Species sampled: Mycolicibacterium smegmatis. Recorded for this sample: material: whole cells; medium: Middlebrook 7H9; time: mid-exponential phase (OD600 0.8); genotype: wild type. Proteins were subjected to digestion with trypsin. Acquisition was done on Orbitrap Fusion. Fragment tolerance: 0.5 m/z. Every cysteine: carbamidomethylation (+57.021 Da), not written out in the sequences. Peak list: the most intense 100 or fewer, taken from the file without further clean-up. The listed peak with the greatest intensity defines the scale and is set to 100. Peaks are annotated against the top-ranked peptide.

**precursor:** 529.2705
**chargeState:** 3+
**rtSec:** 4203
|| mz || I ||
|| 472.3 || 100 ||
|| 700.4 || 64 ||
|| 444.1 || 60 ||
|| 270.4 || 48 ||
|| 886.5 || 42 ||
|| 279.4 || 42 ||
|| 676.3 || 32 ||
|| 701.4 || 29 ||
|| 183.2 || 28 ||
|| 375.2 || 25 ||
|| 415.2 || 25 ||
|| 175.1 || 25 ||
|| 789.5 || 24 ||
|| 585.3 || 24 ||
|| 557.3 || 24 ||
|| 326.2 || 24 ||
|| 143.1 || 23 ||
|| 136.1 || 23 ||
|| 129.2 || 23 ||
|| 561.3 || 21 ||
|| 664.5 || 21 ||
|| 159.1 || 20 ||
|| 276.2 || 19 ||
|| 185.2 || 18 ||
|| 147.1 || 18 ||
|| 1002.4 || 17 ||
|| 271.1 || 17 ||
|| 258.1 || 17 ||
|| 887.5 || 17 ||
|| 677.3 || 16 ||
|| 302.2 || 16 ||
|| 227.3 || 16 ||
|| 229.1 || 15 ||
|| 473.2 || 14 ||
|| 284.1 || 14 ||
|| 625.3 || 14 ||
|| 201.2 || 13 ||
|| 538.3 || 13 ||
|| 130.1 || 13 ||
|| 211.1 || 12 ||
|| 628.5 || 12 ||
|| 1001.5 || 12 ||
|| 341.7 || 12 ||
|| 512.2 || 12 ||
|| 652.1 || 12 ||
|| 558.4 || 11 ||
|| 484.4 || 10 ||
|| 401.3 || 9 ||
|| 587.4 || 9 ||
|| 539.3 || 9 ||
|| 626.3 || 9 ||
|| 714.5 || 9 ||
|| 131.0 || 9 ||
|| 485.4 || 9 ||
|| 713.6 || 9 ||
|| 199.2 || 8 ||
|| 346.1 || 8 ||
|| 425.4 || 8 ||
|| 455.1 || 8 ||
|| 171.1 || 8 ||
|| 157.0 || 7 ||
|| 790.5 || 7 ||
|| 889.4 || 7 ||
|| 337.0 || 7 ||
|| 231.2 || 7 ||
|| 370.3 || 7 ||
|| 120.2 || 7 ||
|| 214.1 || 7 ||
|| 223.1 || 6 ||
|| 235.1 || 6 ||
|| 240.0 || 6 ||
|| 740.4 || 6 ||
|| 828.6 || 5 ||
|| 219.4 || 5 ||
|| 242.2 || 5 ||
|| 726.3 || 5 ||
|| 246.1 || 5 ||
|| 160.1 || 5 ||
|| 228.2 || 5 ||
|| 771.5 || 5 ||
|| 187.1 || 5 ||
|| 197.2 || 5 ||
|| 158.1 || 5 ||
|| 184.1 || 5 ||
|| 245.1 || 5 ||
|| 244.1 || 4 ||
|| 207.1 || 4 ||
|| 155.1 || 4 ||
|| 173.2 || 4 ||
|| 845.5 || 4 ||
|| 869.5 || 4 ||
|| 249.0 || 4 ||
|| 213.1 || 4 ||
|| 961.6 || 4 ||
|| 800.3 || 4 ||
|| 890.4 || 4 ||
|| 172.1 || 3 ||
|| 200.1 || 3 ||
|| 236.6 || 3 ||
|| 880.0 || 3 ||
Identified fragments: 147.1 is y1, 159.1 is W immonium, 244.1 is b2, 276.2 is y2, 284.1 is b3-17, 341.7 is b7-18^2, 375.2 is y3, 415.2 is b4, 444.1 is y7^2, 472.3 is b5, 473.2 is b5 M+1, 557.3 is a6, 561.3 is y4, 585.3 is b6, 676.3 is y5, 677.3 is y5 M+1, 700.4 is b7, 701.4 is b7 M+1, 771.5 is y6-18, 789.5 is y6, 790.5 is y6 M+1, 886.5 is y7, 887.5 is y7 M+1, 1001.5 is y8
Candidate sequences: {"SRGNGIDPLDWVEK": "almost certain"}
Modifications: none
Formula: C69H108N20O23
Calculated monoisotopic mass: 1584.7896 Da
Mass error: +0.0 ppm
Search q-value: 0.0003
Protein: Valine--tRNA ligase (valS, I7G5N8)
Species: Mycolicibacterium smegmatis
Precursor neutral mass: 1584.790 Da
Residues the ladder does not order: S1-R2, G3-N4